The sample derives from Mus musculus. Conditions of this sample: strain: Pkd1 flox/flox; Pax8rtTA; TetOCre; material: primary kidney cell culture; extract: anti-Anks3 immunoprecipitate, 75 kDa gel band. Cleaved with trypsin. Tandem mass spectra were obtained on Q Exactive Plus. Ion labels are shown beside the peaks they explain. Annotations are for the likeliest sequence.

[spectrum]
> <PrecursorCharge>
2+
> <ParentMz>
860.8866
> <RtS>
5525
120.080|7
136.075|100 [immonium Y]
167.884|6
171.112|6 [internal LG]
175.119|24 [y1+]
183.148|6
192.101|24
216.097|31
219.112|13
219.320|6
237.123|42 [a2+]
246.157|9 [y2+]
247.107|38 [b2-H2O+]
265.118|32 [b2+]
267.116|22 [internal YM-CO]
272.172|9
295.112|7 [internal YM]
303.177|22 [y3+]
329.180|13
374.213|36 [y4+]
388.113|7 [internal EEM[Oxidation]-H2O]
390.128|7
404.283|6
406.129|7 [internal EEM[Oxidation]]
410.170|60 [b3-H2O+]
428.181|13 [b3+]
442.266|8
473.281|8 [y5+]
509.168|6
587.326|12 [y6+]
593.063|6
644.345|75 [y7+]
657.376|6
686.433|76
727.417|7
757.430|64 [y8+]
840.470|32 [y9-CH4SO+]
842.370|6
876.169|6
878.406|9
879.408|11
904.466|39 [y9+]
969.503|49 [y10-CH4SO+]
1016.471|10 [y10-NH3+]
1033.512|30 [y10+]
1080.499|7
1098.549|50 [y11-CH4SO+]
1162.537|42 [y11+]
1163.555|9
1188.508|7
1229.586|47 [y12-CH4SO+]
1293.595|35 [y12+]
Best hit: YTYMEEM[Oxidation]LGNVAGAR
Confidence: 0.99
PTMs: oxidation on M7 | Monoisotopic mass: 1719.7596 Da | Error: -0.6 ppm | Explained intensity: 76% | Source protein: Crooked neck-like protein 1 (Crnkl1, P63154) | Position in protein: 155-169 | Protein's organism: Mus musculus